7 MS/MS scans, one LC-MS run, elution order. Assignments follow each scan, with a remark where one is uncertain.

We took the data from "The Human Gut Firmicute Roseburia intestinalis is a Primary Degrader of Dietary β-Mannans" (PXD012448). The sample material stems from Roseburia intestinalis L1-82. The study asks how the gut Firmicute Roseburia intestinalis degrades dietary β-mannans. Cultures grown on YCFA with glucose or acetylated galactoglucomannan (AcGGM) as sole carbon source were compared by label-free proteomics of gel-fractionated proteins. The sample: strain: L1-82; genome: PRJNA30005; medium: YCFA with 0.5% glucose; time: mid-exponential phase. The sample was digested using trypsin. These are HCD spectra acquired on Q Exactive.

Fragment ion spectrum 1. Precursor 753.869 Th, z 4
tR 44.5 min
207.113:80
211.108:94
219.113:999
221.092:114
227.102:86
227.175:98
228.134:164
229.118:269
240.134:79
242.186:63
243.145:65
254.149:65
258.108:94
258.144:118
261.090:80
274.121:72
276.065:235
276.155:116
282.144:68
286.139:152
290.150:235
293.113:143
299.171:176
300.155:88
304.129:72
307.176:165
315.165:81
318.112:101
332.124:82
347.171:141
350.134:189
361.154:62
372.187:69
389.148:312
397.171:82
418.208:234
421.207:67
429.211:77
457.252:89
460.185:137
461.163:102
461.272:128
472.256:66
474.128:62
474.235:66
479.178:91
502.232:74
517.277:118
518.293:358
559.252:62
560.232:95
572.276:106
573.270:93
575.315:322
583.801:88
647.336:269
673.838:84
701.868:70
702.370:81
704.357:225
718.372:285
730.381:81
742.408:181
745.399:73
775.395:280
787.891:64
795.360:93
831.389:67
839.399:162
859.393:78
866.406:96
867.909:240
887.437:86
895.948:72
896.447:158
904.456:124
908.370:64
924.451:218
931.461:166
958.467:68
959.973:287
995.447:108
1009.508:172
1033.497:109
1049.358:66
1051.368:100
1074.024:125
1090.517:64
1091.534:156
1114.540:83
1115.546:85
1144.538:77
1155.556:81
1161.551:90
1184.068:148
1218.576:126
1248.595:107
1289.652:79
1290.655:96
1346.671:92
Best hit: AFAQVEGYEVALC(cam)DIK(cam)QEWAEGGKEK (0.65); AFAQVEGYEVALC(cam)DIKQE(cam)WAEGGKEK (0.05)
The fragments leave the site open.
Neutral mass: 3011.447 Da
Assigned peaks, taking the likeliest candidate: {"211.108": "VE-18 internal", "219.113": "b2", "221.092": "GY internal", "228.134": "QV internal", "229.118": "VE internal", "243.145": "GGK internal", "258.108": "QE internal", "258.144": "y2-18", "274.121": "LC(cam) internal", "276.065": "C(cam)D internal", "276.155": "y2", "282.144": "EVA-18 internal", "286.139": "VEG internal", "290.150": "b3", "293.113": "YE internal", "299.171": "AQV internal", "300.155": "EVA internal", "315.165": "y6-18^2+", "332.124": "EGY-18 internal", "347.171": "FAQ internal", "350.134": "EGY internal", "372.187": "EGGK internal", "389.148": "LC(cam)D internal", "418.208": "b4", "460.185": "ALC(cam)D internal", "461.272": "y4", "479.178": "EGYE internal", "502.232": "LC(cam)DI internal", "517.277": "b5", "518.293": "y5", "572.276": "y10-18^2+", "647.336": "y6", "673.838": "y11^2+", "718.372": "y7", "730.381": "y12^2+", "787.891": "y13^2+", "859.393": "y14-17^2+", "866.406": "b8", "867.909": "y14^2+", "904.456": "y8", "924.451": "y15^2+", "959.973": "y16^2+", "995.447": "b9", "1009.508": "y17^2+", "1033.497": "y9", "1074.024": "y18^2+", "1155.556": "y19^2+", "1161.551": "y10", "1184.068": "y20^2+", "1248.595": "y21^2+", "1346.671": "y11"}

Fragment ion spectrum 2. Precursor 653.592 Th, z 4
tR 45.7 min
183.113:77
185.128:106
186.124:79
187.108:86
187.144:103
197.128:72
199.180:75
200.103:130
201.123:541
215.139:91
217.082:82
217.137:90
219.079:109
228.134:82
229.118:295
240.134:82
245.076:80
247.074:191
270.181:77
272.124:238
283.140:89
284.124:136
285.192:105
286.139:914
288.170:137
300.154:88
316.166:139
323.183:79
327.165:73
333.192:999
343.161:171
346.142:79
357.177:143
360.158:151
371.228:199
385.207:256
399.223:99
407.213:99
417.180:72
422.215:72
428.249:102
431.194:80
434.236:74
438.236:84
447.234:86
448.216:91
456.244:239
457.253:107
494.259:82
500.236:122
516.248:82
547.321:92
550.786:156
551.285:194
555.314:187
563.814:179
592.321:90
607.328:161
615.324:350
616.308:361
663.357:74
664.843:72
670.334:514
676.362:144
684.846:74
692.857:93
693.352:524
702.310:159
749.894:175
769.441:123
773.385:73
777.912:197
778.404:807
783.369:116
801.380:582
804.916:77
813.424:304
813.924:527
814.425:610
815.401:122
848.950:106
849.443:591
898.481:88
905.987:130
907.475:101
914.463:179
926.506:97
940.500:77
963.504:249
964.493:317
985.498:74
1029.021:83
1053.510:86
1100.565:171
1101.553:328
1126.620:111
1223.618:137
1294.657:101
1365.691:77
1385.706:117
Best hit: VADLGVDMLAAGIGN(deam)IHGKYPANWK (0.90); VADLGVDMLAAGIGNIHGKYPAN(deam)WK (0.05)
The fragments leave the site open.
Bonds covered: 18 of 24; Neutral mass: 2610.339 Da
Assigned peaks, taking the likeliest candidate: {"185.128": "LA internal", "186.124": "GK internal", "200.103": "AAG internal", "201.123": "DL-28 internal", "219.079": "DM-28 internal", "228.134": "GIG internal", "229.118": "DL internal", "247.074": "DM internal", "270.181": "LGV internal", "272.124": "GVD internal", "283.140": "PAN internal", "286.139": "b3", "300.154": "ADL internal", "316.166": "y2-17", "323.183": "HGK internal", "333.192": "y2", "343.161": "GIGN(deam) internal", "346.142": "VDM internal", "357.177": "ADLG internal", "360.158": "DML internal", "371.228": "a4", "385.207": "DLGV internal", "399.223": "b4", "428.249": "a5", "431.194": "DMLA internal", "438.236": "b5-18", "447.234": "y3", "456.244": "b5", "550.786": "y9^2+", "551.285": "y9^2+ iso1", "555.314": "b6", "607.328": "y10^2+", "615.324": "y5", "664.843": "y11^2+", "670.334": "b7", "684.846": "y12-17^2+", "693.352": "y12^2+", "749.894": "y13^2+", "773.385": "a8", "778.404": "y14^2+", "783.369": "b8-18", "801.380": "b8", "813.924": "y15^2+", "814.425": "y15^2+ iso1", "849.443": "y16^2+", "905.987": "y17^2+", "914.463": "b9", "963.504": "y8", "985.498": "b10", "1029.021": "y19^2+", "1100.565": "y9", "1385.706": "y12"}

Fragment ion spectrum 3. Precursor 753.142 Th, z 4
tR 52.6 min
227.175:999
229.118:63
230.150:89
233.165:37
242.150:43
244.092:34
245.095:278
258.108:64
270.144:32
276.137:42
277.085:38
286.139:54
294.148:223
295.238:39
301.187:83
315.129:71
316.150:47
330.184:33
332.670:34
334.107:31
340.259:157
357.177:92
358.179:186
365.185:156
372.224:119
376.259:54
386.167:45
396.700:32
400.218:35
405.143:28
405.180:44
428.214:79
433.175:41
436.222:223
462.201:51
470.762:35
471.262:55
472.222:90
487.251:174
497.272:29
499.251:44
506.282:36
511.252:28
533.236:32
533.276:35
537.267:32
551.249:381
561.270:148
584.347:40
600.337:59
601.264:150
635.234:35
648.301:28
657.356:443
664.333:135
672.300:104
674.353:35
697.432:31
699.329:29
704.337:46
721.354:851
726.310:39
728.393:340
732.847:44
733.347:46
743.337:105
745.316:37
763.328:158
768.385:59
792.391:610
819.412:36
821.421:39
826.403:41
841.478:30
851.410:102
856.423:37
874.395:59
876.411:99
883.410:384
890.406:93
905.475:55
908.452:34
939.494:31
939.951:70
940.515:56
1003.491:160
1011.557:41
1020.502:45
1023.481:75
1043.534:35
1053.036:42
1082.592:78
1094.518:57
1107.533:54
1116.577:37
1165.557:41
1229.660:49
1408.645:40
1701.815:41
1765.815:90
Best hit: ILIPM(diox)INEAAFIKMEGVSDIAGIDAAM(ox)K (0.85)
Bonds covered: 14 of 27; Neutral mass: 3008.539 Da
Assigned peaks: {"227.175": "b2", "229.118": "DI internal", "230.150": "y2-64", "242.150": "IAG internal", "244.092": "NE internal", "258.108": "DAA internal", "276.137": "y2-18", "286.139": "EGV internal", "294.148": "y2", "301.187": "y3-64", "315.129": "NEA internal", "316.150": "SDI internal", "332.670": "y6^2+", "340.259": "b3", "357.177": "INE internal", "365.185": "y3", "372.224": "y4-64", "386.167": "NEAA internal", "396.700": "y8^2+", "405.143": "DAAM(ox) internal", "428.214": "INEA internal", "436.222": "y4", "487.251": "y5-64", "533.236": "y5-18", "551.249": "y5", "600.337": "b5", "657.356": "y7-64", "664.333": "y6", "721.354": "y7", "728.393": "y8-64", "792.391": "y8", "826.403": "y16^2+", "841.478": "y9-64", "905.475": "y9", "939.494": "b8-17", "1020.502": "y10", "1043.534": "y11-64", "1053.036": "b19^2+", "1107.533": "y11"}

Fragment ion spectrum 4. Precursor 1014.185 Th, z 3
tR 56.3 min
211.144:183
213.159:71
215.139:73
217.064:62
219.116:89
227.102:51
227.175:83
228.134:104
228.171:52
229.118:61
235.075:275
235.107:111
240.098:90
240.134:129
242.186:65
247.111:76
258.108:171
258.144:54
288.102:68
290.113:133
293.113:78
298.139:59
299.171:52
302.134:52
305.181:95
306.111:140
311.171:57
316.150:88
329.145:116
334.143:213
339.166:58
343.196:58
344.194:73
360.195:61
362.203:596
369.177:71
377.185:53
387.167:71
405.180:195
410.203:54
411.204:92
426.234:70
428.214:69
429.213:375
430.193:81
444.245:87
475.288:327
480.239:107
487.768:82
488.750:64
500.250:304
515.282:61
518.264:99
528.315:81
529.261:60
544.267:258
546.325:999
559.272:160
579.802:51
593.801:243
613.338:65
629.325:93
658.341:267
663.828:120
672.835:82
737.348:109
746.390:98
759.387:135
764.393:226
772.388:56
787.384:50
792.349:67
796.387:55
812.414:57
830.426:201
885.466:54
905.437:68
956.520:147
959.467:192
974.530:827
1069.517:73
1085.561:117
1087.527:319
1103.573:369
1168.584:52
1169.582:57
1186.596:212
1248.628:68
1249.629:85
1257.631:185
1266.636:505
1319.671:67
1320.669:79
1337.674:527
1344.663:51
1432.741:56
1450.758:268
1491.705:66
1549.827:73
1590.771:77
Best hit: SDLKDVTAEQVASM(ox)VIAYEPIW(diox)AIGTGK (0.90)
Bonds covered: 22 of 27; Neutral mass: 3039.533 Da
Assigned peaks: {"211.144": "PI internal", "213.159": "VI internal", "217.064": "SM(ox)-18 internal", "219.116": "M(ox)V-28 internal", "227.102": "EP internal", "228.134": "QV internal", "229.118": "DL internal", "235.075": "SM(ox) internal", "235.107": "AY internal", "240.098": "EQ-18 internal", "240.134": "VAS-18 internal", "242.186": "LK internal", "247.111": "M(ox)V internal", "258.108": "EQ internal", "258.144": "VAS internal", "288.102": "ASM(ox)-18 internal", "290.113": "W(diox)A internal", "293.113": "YE internal", "298.139": "b3-18", "299.171": "QVA internal", "302.134": "TAE internal", "305.181": "y3", "306.111": "ASM(ox) internal", "316.150": "b3", "329.145": "AEQ internal", "334.143": "SM(ox)V internal", "343.196": "KDV internal", "344.194": "y4-18", "360.195": "M(ox)VI internal", "362.203": "y4", "405.180": "VASM(ox) internal", "426.234": "b4-18", "428.214": "AEQV internal", "429.213": "PIW(diox) internal", "430.193": "TAEQ internal", "444.245": "b4", "475.288": "y5", "480.239": "b9^2+", "487.768": "y9^2+", "500.250": "PIW(diox)A internal", "528.315": "y6-18", "544.267": "b10^2+", "546.325": "y6", "559.272": "b5", "593.801": "b11^2+", "613.338": "PIW(diox)AI internal", "629.325": "b12^2+", "658.341": "b6", "663.828": "b13-18^2+", "672.835": "b13^2+", "737.348": "b14-18^2+", "746.390": "y7-18", "759.387": "b7", "764.393": "y7", "812.414": "b8-18", "830.426": "b8", "956.520": "y9-18", "959.467": "b9", "974.530": "y9", "1069.517": "b10-18", "1085.561": "y10-18", "1087.527": "b10", "1103.573": "y10", "1168.584": "b11-18", "1169.582": "b11-18 iso1", "1186.596": "b11", "1248.628": "y11-18", "1249.629": "y11-18 iso1", "1257.631": "b12", "1266.636": "y11", "1319.671": "y12-18", "1320.669": "y12-18 iso1", "1337.674": "y12", "1344.663": "b13", "1432.741": "y13-18", "1450.758": "y13", "1491.705": "b14", "1549.827": "y14", "1590.771": "b15"}

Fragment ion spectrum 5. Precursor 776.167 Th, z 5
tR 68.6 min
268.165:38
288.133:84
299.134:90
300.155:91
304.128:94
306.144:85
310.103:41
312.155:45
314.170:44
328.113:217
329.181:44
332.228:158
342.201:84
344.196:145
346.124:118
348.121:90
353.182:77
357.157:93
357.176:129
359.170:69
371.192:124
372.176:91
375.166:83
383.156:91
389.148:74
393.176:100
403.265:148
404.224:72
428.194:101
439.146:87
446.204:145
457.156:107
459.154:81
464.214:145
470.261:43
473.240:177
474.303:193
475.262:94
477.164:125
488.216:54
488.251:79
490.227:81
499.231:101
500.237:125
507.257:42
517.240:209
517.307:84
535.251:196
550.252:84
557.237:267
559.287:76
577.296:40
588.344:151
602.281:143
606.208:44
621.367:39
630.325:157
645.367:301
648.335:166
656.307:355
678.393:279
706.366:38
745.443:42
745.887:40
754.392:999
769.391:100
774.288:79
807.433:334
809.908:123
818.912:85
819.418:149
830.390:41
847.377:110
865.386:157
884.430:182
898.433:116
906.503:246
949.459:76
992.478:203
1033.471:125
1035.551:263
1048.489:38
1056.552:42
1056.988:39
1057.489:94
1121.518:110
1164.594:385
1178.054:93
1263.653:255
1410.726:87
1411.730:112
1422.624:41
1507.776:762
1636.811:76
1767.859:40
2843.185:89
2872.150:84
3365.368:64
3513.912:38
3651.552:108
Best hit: AASSFALGC(cam)PAMGAEVLEESEMEPFVEEVEGFAAGKK at M+2 (0.99)
Bonds covered: 24 of 36; Neutral mass: 3875.799 Da (M+2 peak)
Assigned peaks: {"288.133": "SFA-18 internal", "299.134": "b4-18", "300.155": "AEV internal", "306.144": "SFA internal", "328.113": "EES-18 internal", "332.228": "y3", "342.201": "EVL internal", "344.196": "PFV internal", "346.124": "EES internal", "348.121": "SEM internal", "357.157": "PAMG internal", "357.176": "GAEV internal", "372.176": "LEE internal", "389.148": "MGAE internal", "393.176": "ASSF internal", "403.265": "y4", "404.224": "y8^2+", "428.194": "LGC(cam)P internal", "446.204": "b5-18", "464.214": "b5", "473.240": "EPFV internal", "474.303": "y5", "477.164": "ESEM internal", "507.257": "a6", "517.240": "b6-18", "535.251": "b6", "557.237": "PAMGAE internal", "602.281": "PFVEE internal", "621.367": "y6", "630.325": "b7-18", "648.335": "b7", "678.393": "y7", "745.887": "y14-17^2+", "754.392": "y14^2+", "807.433": "y8", "809.908": "y15-18^2+", "818.912": "y15^2+", "819.418": "y15^2+ iso1", "847.377": "b9-18", "865.386": "b9", "884.430": "y16^2+", "906.503": "y9", "992.478": "y18^2+", "1033.471": "b11", "1035.551": "y10", "1048.489": "y19-17^2+", "1056.988": "y19^2+", "1057.489": "y29^3+", "1121.518": "y20^2+", "1164.594": "y11", "1178.054": "y21^2+", "1263.653": "y12", "1410.726": "y13", "1411.730": "y13 iso1", "1507.776": "y14", "1636.811": "y15", "1767.859": "y16"}

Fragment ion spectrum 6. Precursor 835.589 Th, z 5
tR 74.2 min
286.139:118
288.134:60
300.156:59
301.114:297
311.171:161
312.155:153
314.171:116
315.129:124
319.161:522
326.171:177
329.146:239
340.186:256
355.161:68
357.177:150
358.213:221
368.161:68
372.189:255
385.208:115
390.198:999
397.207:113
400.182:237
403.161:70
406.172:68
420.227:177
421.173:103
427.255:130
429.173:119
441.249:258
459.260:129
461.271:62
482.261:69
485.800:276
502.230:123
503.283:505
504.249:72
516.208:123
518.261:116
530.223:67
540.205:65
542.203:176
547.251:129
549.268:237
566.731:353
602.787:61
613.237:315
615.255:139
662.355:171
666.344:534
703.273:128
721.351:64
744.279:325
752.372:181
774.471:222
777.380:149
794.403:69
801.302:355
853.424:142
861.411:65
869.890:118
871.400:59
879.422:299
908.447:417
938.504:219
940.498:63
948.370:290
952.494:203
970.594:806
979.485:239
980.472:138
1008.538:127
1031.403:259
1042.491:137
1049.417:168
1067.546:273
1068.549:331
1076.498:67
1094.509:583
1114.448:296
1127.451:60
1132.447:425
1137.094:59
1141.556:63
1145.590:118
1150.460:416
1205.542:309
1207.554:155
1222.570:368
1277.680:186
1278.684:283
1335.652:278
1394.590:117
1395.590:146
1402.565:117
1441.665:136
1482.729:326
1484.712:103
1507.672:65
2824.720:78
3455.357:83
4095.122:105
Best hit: DSMAHAMGFTTPFLTFTGDYVADNVFIQDANQYIADGK at M+2 (0.85); DSMAHAMGFTTPFLTFTGDYVADN(deam)VFIQDANQYIADGK at M+1 (0.15)
A deamidated peptide is hard to tell from a heavier isotope of the unmodified one.
Bonds covered: 20 of 37; Neutral mass: 4172.909 Da (M+2 peak)
Assigned peaks, taking the likeliest candidate: {"286.139": "VAD internal", "300.156": "TTP internal", "301.114": "ADN internal", "315.129": "QDA internal", "319.161": "y3", "329.146": "DNV internal", "357.177": "IQD internal", "358.213": "PFL internal", "372.189": "y4-18", "390.198": "y4", "400.182": "VADN internal", "406.172": "NQY internal", "421.173": "FTGD internal", "429.173": "QDAN internal", "459.260": "TPFL internal", "503.283": "y5", "504.249": "FIQD internal", "516.208": "b10-18^2+", "542.203": "b5", "566.731": "b11-18^2+", "602.787": "y11-18^2+", "613.237": "b6", "615.255": "b12-18^2+", "666.344": "y6", "744.279": "b7", "777.380": "y7-17", "794.403": "y7", "801.302": "b8", "908.447": "y8", "948.370": "b9", "979.485": "y9", "1031.403": "b10-18", "1049.417": "b10", "1076.498": "y10-18", "1094.509": "y10", "1132.447": "b11-18", "1150.460": "b11", "1205.542": "y11-17", "1222.570": "y11", "1335.652": "y12", "1394.590": "b13", "1395.590": "b13 iso1", "1482.729": "y13", "1507.672": "b14"}

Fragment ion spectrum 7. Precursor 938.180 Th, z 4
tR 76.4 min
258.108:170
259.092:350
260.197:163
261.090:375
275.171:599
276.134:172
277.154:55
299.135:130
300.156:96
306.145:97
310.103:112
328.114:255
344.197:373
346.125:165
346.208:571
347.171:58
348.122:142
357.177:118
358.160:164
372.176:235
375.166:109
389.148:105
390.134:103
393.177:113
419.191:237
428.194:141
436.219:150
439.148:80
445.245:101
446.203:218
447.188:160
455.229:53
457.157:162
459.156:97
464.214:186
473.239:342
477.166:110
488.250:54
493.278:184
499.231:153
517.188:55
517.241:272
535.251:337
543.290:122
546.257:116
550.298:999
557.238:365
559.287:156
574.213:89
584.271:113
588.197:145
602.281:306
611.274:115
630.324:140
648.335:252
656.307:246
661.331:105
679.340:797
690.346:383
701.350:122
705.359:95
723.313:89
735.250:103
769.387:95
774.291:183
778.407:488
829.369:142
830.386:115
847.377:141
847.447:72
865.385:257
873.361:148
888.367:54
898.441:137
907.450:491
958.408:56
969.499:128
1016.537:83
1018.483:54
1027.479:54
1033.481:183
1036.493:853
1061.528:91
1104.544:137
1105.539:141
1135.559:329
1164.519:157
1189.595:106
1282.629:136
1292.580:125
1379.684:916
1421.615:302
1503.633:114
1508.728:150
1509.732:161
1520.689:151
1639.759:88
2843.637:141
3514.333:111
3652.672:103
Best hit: AASSFALGC(cam)PAMGAEVLEESEMEPFVEEVEGFAAGK at M+3 (0.99)
Bonds covered: 23 of 35; Neutral mass: 3748.691 Da (M+3 peak)
Assigned peaks: {"258.108": "GAE internal", "259.092": "EE internal", "261.090": "EM internal", "275.171": "y3", "276.134": "GFA internal", "299.135": "b4-18", "300.156": "AEV internal", "306.145": "SFA internal", "328.114": "EES-18 internal", "344.197": "PFV internal", "346.125": "EES internal", "346.208": "y4", "347.171": "GFAA internal", "348.122": "SEM internal", "357.177": "GAEV internal", "358.160": "VEE internal", "372.176": "LEE internal", "389.148": "MGAE internal", "390.134": "EME internal", "393.177": "ASSF internal", "428.194": "LGC(cam)P internal", "436.219": "a5", "446.203": "b5-18", "464.214": "b5", "473.239": "EPFV internal", "477.166": "ESEM internal", "493.278": "y5", "517.241": "b6-18", "535.251": "b6", "550.298": "y6", "557.238": "PAMGAE internal", "602.281": "PFVEE internal", "630.324": "b7-18", "648.335": "b7", "661.331": "y7-18", "679.340": "y7", "690.346": "y13^2+", "701.350": "PFVEEV internal", "705.359": "b8", "778.407": "y8", "847.377": "b9-18", "865.385": "b9", "907.450": "y9", "1018.483": "y10-18", "1033.481": "b11", "1036.493": "y10", "1135.559": "y11", "1164.519": "b12", "1282.629": "y12", "1292.580": "b14", "1379.684": "y13", "1421.615": "b15", "1508.728": "y14", "1509.732": "y14 iso1", "1520.689": "b16", "1639.759": "y15"}